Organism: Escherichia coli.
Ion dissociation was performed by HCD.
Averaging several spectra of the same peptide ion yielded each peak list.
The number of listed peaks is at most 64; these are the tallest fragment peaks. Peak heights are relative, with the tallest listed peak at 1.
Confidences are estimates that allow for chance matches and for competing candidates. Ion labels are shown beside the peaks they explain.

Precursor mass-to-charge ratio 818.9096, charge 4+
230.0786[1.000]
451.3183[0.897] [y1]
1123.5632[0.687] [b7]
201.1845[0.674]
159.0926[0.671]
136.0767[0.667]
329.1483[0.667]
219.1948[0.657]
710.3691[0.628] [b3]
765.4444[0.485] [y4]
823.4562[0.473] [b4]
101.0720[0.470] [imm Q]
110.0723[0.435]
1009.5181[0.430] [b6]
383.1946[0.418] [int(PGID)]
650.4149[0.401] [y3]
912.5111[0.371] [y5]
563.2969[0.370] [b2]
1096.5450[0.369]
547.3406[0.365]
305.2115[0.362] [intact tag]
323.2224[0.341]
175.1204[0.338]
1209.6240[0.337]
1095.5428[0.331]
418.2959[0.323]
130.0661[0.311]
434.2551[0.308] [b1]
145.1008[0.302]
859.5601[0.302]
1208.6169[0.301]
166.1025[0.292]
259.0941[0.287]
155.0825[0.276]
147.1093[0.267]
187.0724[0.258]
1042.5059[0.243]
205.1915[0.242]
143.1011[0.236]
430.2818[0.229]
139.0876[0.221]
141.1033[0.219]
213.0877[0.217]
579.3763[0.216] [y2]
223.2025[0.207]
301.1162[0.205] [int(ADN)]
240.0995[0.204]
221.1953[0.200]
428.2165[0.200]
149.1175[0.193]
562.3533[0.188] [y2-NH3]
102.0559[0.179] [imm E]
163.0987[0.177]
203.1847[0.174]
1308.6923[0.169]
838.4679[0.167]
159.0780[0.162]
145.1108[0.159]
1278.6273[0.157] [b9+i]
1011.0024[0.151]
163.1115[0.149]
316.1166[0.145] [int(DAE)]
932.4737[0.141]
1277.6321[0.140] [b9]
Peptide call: [iTRAQ8plex]-EEFLADNPGIDAEDANVQQFN[Deamidated]AQK[iTRAQ8plex]
Assignment confidence: 99%
Other possibilities: nothing close
Modified residues: an iTRAQ 8-plex tag on the N-terminus, deamidation on N21 and an iTRAQ 8-plex tag on K24
Molecular formula: C128[13C]14H218N36[15N]2O50
Calculated monoisotopic mass: 3271.6094 Da
Matched intensity: 35%
Species: Escherichia coli